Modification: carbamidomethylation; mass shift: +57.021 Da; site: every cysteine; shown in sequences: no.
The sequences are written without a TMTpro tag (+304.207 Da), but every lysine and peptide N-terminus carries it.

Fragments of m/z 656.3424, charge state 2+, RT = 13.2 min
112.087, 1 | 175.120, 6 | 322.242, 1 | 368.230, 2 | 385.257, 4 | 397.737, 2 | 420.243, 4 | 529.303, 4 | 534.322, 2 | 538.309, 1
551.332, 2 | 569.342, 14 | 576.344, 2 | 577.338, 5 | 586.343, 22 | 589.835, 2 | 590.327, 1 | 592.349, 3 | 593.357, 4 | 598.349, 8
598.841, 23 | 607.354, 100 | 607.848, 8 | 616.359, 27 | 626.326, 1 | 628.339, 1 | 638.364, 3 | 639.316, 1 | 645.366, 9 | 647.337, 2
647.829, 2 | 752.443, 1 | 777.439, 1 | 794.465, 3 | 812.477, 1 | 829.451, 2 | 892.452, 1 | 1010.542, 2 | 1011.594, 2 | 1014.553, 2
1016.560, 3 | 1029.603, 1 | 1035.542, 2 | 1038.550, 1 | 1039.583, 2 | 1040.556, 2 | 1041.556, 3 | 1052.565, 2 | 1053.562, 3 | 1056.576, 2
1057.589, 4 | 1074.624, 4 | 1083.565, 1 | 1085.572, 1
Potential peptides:
* DRS(ph)PSPLR (prob. 95%)
Chemical formula: C46[13C]7H92N15[15N]2O19P
Calculated mass: 1310.6669 Da
Precursor error: +2.6 ppm
Protein's organism: Mus musculus
Measured neutral mass: 1310.670 Da
Fragment assignments: y1 at 175.120; y3 at 385.257; y5 at 569.342; b1 at 420.243; b2 at 576.344; y3-17 at 368.230; y5-18 at 551.332; y6-98 at 638.364; y7-98 at 794.465; y7-98^2+ at 397.737; b3-98 at 645.366; b5-98 at 829.451; b7-98 at 1039.583; precursor-98^2+ at 607.354; precursor-18^2+ at 647.337; precursor-17^2+ at 647.829; imm(R-17) at 112.087

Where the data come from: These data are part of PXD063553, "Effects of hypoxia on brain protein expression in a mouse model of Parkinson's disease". The sample comes from Mus musculus. Sample conditions: strain: C57BL/6J; material: substantia nigra; extract: phosphopeptide enrichment (Fe-NTA); method: TMTpro multiplex, Orbitrap LC-MS/MS; mixed conditions: alpha-synuclein monomer or preformed fibril injection, normoxia (21% oxygen) or hypoxia (11% oxygen). The proteins were cleaved with trypsin. The fragments were produced by HCD.